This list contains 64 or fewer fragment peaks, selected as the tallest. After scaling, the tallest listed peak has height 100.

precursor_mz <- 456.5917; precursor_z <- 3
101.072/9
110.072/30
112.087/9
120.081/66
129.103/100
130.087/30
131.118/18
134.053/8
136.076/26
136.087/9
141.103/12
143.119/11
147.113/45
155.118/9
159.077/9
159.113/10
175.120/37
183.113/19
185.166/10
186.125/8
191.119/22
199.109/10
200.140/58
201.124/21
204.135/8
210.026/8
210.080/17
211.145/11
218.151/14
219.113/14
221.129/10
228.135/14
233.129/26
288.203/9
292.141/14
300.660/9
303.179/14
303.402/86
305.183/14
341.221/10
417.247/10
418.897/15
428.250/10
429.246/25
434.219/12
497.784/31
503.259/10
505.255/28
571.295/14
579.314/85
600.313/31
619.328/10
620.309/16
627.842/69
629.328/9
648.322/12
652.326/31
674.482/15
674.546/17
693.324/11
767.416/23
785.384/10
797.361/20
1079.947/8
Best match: IPYARPVGPNQR (confident, 99%)
PTMs: none; Formula: C61H98N20O16; Precursor mass error: +4.6 ppm; Share of listed intensity explained: 26%; Cleavages seen: 7 of 11; From protein: GH14121p (Dmel\CG8043, Q9VHN4); Position in protein: 25-36; Precursor neutral mass: 1366.753 Da; Order taken from the database: A4-R5, P6-V7, G8-N10
What each peak is:
| m/z | ion |
|---|---|
| 101.072 | imm. Q |
| 112.087 | imm. R-NH3 |
| 136.076 | imm. Y |
| 175.120 | y1 |
| 211.145 | b2 |
| 303.179 | y2 |
| 418.897 | y11^3+ |
| 497.784 | y9^2+ |
| 571.295 | y5 |
| 579.314 | y10^2+ |
| 619.328 | y11-NH3^2+ |
| 627.842 | y11^2+ |
| 767.416 | y7 |

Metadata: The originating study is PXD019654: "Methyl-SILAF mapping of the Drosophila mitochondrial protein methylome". The sample was sourced from Drosophila melanogaster. Proteins were cut into peptides with trypsin. Fragmented by HCD.